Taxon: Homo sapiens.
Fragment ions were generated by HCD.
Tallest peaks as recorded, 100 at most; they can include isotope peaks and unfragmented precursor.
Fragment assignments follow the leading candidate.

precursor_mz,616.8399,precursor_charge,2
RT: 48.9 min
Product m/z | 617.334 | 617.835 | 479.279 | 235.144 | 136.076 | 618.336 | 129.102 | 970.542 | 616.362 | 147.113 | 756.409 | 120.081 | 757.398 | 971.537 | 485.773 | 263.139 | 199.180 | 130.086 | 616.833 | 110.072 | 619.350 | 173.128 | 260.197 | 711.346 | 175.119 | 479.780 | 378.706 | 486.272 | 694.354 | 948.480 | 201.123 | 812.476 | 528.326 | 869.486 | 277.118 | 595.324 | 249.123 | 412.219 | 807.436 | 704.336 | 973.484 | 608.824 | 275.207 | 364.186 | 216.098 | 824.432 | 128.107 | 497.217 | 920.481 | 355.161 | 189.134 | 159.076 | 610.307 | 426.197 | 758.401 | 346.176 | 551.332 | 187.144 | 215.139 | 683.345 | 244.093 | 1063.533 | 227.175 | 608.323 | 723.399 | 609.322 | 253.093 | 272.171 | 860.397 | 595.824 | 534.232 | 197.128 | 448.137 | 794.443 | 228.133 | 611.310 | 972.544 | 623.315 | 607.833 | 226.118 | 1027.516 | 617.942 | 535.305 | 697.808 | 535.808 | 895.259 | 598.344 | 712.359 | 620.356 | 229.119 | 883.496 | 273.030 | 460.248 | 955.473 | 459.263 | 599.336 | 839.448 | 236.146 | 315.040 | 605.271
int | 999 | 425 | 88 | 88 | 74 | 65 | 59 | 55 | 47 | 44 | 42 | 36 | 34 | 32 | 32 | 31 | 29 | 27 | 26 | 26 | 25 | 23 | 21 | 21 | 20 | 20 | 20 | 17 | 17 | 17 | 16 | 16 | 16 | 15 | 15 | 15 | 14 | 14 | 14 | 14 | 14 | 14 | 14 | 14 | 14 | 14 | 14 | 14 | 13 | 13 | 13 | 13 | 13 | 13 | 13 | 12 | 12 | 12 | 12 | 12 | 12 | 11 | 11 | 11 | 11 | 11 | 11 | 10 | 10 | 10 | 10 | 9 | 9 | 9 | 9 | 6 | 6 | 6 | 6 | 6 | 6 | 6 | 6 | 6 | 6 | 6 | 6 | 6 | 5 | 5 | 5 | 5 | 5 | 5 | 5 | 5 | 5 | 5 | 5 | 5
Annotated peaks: 147.113 is y1 | 260.197 is y2 | 619.350 is y5 | 756.409 is y6 | 378.706 is y6^2 | 869.486 is y7 | 970.542 is y8 | 485.773 is y8^2 | 535.305 is y9^2 | 263.139 is b2 | 364.186 is b3 | 860.397 is b7 | 973.484 is b8 | 129.102 is y1-H2O | 130.086 is y1-NH3 | 346.176 is b3-H2O | 459.263 is b4-H2O | 711.346 is b6-H2O | 955.473 is b8-H2O | 235.144 is a2 | 607.833 is precursor-H2O^2 | 608.323 is precursor-NH3^2 | 173.128 is internal-VT-CO | 187.144 is internal-TL-CO | 197.128 is internal-TL-H2O | 199.180 is internal-IL-CO | 201.123 is internal-VT | 215.139 is internal-TL | 227.175 is internal-IL | 253.093 is internal-HD | 497.217 is internal-LHDM | 110.072 is Imm-H | 136.076 is Imm-Y | 236.146 is a2 isotope | 486.272 is y8^2 isotope | 535.808 is y9^2 isotope | 608.824 is precursor-NH3^2 isotope | 609.322 is precursor-NH3^2 2nd isotope | 620.356 is y5 isotope | 971.537 is y8 isotope | 972.544 is y8 2nd isotope
Candidates, best first:
- YVTLHDMILK: almost certain
PTMs: none | Theoretical neutral mass: 1231.6635 Da | Mass error: +1.4 ppm | Explained intensity: 28% | Protein: Proteasome activator complex subunit 3 (PSME3, P61289) | Position in protein: 228-237 | Species: Homo sapiens | Neutral mass: 1231.665 Da